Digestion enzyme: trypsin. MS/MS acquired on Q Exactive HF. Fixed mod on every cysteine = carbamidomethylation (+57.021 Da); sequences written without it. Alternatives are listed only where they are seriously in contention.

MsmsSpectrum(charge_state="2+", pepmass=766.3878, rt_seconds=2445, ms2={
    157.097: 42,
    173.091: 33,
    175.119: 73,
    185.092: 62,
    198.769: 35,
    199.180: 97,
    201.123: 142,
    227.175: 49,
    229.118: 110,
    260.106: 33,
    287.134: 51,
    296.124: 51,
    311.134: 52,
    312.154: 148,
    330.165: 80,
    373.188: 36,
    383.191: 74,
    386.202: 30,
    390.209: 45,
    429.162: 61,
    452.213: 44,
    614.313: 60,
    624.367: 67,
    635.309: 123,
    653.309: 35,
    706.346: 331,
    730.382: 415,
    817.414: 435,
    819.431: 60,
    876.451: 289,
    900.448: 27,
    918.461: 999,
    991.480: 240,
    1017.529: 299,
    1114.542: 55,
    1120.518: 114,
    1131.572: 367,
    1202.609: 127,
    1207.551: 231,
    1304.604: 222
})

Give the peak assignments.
{"175.119": "y1", "390.209": "y3", "730.382": "y7", "817.414": "y8", "918.461": "y9", "1017.529": "y10", "1131.572": "y11", "1202.609": "y12", "229.118": "b2", "330.165": "b3", "614.313": "b6", "900.448": "y9-H2O", "1114.542": "y11-NH3", "312.154": "b3-H2O", "383.191": "b4-H2O", "201.123": "a2", "157.097": "internal GV", "173.091": "internal TA", "185.092": "internal SP", "287.134": "internal TAN", "386.202": "internal TANV"}

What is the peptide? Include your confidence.
DLTANVTSPSGVSQR (99%)